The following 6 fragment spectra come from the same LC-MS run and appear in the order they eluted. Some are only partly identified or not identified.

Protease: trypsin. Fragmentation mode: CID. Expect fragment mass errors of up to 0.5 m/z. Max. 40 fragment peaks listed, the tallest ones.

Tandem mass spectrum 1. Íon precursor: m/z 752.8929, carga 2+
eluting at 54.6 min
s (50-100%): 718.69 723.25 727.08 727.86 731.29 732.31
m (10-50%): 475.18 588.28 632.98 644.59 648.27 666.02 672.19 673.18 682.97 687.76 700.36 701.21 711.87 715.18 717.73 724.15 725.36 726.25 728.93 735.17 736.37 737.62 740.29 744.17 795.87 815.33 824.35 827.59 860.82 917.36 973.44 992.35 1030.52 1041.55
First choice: (+57.02)-TMLESAGGLIQTAR, 30%; else something else, 70%
Ion assignments:
parent-H2O(2+): 744.17
y8: 815.33
y4: 475.18
b6-H2O: 672.19
b10: 1030.52
y5: 588.28
b9: 917.36
y7-H2O: 740.29
y10: 973.44

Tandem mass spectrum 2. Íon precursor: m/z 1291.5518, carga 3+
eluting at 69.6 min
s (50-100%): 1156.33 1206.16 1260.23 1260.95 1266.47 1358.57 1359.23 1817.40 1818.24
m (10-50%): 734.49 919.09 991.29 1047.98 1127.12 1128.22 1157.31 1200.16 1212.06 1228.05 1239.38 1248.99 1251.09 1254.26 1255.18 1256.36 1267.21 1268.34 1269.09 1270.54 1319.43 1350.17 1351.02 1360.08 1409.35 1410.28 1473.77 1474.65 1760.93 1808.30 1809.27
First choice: GFGSFRFPSGNQGGAGPSQGSGGGTGGSVYTEDNDDDLYG via the M+1 peak, 90%
Ion assignments:
b38(2+): 1817.40
b30(2+): 1358.57
y10: 1156.33
b19(2+): 919.09
b15(2+): 734.49
b32(2+): 1473.77
y11: 1319.43
b25(2+): 1127.12
y10 M+1: 1157.31
b38-H2O(2+): 1808.30
b21(2+): 991.29
b31(2+): 1409.35
b23(2+): 1047.98
b37(2+): 1760.93

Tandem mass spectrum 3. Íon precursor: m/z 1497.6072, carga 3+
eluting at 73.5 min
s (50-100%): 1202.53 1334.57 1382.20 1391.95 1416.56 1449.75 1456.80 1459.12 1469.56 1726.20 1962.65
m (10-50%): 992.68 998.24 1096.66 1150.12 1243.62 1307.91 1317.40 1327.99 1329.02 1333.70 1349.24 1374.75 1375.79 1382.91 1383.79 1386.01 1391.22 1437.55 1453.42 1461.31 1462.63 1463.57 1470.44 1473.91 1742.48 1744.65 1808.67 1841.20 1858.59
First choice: DSDGDGRGDAC(+57.02)KDDFDHDNVPDIDDIC(+57.02)PENFDISETDFR via the M+2 peak, 60%; else something else, 40%
Ion assignments:
y12: 1469.56
y23(2+): 1382.20
b22(2+): 1202.53
b13: 1349.24
b20(2+): 1096.66
y36(3+): 1391.22
y14: 1742.48
y12 M+1: 1470.44

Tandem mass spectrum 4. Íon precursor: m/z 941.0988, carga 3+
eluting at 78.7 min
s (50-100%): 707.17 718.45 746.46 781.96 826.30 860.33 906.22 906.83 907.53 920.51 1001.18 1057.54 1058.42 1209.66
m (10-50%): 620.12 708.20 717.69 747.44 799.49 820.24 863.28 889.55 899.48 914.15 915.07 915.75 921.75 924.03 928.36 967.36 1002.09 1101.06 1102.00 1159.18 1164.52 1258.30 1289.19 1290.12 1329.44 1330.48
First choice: AIHM(+15.99)ALDC(+57.02)C(+57.02)GIAGPLEQFISDTC(+57.02)PK via the M+1 peak, 90%
Ion assignments:
y13(2+): 746.46
b19(2+): 1057.54
y6: 707.17
b18(2+): 1001.18
y14(2+): 781.96
y12(2+): 717.69
b20(2+): 1101.06
b8: 928.36
b12: 1329.44
b16(2+): 863.28
y7: 820.24
y6 M+1: 708.20
b11: 1258.30
y5: 620.12
y8: 967.36
b23(2+): 1289.19
b12 M+1: 1330.48

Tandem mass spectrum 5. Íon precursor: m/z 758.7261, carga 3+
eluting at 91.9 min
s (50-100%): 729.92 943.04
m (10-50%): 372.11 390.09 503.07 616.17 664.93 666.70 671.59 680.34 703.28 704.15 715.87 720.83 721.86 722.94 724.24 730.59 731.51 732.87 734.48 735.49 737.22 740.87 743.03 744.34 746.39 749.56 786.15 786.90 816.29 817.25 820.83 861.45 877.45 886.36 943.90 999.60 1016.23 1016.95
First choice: KVFNHC(+57.02)LTGSGVIDWLVSNK, 20%; else YVQLPADEVDTQ(+0.98)LLQDAARK, 10%; else YVQLPADEVDTQLLQ(+0.98)DAARK, 5%; else something else, 65%
Ion assignments for the first candidate:
y7: 861.45
y6: 746.39

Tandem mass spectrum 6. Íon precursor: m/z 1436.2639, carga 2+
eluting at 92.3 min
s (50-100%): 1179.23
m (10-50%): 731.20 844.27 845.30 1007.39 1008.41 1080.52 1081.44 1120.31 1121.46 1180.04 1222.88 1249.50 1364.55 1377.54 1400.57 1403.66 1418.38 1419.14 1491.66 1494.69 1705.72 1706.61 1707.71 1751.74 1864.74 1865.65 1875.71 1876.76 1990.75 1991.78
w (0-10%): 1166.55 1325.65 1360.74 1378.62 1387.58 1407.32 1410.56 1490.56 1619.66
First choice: (+57.02)-LGSLSPGVLDGLSQLQELYLQNNDLK, 30%; else something else, 70%
Ion assignments:
y21(2+): 1179.23
y8: 1007.39
y22(2+): 1222.88
y7: 844.27
y16: 1875.71
y14: 1705.72
y9: 1120.31
y14 M+1: 1706.61
y10: 1249.50
y6: 731.20
b14-NH3: 1364.55
b18 M+1: 1865.65
y11: 1377.54
y8 M+1: 1008.41
y7 M+1: 845.30
y9 M+1: 1121.46
y17: 1990.75
y16 M+1: 1876.76
b18: 1864.74
b17: 1751.74
b15: 1494.69
y17 M+1: 1991.78
y12: 1490.56
b12: 1166.55
y11 M+1: 1378.62